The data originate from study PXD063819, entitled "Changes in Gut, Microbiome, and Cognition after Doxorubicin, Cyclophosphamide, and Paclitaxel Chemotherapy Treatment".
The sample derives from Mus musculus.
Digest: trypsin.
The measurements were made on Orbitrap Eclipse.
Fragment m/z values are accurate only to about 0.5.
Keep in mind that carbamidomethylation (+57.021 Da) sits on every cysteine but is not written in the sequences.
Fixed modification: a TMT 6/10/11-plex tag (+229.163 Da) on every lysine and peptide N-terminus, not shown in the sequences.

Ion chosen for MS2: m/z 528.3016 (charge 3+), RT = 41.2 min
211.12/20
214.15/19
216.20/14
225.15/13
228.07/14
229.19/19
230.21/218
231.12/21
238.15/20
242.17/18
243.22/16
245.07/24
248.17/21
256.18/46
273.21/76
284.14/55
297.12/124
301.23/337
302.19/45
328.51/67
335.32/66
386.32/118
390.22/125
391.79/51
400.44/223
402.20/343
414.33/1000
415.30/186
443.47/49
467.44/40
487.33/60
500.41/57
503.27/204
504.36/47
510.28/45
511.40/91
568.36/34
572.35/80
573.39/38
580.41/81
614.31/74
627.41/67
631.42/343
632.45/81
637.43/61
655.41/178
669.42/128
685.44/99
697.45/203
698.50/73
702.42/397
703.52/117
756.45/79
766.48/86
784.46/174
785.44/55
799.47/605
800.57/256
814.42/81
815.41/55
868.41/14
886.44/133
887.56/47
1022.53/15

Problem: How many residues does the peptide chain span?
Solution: 12 residues.

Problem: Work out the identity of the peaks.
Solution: 390.22 (y3+ +NTR), 503.27 (y4+ +I), 631.42 (y5+ +Q), 702.42 (y6+ +A), 799.47 (y7+ +P), 400.44 (y7++), 886.44 (y8+ +S), 301.23 (b1+ +A), 414.33 (b2+ +L), 511.40 (b3+ +P), 697.45 (b4+ +W), 784.46 (b5+ +S), 614.31 (y5-NH3+), 685.44 (y6-NH3+), 766.48 (b5-H2O+), 273.21 (a1+), 386.32 (a2+), 669.42 (a4+), 756.45 (a5+), 415.30 (b2+ iso1), 504.36 (y4+ iso1), 632.45 (y5+ iso1), 698.50 (b4+ iso1), 703.52 (y6+ iso1), 785.44 (b5+ iso1), 800.57 (y7+ iso1), 887.56 (y8+ iso1)

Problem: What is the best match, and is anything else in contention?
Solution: ALPWSPAQINTR (prob. 99%)

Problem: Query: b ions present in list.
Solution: b1, b2, b3, b4 and b5.

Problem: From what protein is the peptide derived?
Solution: Pancreatic triacylglycerol lipase (Pnlip, Q6P8U6), residues 43 to 54 (other genes whose proteins hold it: 1).